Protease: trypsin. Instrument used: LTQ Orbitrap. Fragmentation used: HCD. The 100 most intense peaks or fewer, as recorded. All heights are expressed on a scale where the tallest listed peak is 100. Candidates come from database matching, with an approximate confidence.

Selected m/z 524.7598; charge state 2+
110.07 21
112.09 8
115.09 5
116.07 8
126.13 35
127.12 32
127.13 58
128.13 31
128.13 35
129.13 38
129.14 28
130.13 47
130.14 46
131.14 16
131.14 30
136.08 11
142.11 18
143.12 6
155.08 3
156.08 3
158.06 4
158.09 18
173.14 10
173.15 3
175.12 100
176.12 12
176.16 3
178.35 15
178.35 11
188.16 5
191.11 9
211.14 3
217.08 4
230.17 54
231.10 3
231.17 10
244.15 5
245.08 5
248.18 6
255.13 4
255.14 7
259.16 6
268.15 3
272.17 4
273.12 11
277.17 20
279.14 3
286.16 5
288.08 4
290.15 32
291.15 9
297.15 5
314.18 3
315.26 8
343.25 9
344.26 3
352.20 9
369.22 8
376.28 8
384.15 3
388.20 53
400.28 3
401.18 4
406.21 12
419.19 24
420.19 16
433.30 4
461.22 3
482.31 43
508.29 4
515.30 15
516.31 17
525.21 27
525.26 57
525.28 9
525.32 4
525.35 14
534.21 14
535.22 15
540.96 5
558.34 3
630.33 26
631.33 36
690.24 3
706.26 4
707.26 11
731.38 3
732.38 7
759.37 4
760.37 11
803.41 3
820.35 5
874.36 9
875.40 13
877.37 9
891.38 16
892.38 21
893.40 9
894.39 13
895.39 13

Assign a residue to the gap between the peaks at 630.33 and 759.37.
The residue mass of glutamate (E) is 129.04, which matches the gap of 129.04.

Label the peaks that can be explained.
175.12: y1
290.15: y2
419.19: y3
534.21: y4
706.26: y6
343.25: b1
400.28: b2
515.30: b3
630.33: b4
759.37: b5
158.09: y1-17
273.12: y2-17
401.18: y3-18
315.26: a1
731.38: a5
288.08: int(GDD)
112.09: imm(R-17)
230.17: intact tag
126.13: reporter
127.12: reporter
127.13: reporter
128.13: reporter
128.13: reporter
129.13: reporter
129.14: reporter
130.13: reporter
130.14: reporter
131.14: reporter
131.14: reporter
176.12: y1 iso1
231.17: intact tag iso1
291.15: y2 iso1
344.26: b1 iso1

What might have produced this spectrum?
1. (tmt)-LGDDEDR 99%

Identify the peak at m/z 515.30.
The annotation at m/z 515.30 is b3, which stands for the first 3 residues (LGD), charge 1+.

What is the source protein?
Eukaryotic translation initiation factor 3 subunit A (EIF3A, Q14152, Homo sapiens), residues 940 to 946.

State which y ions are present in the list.
y1, y2, y3, y4 and y6.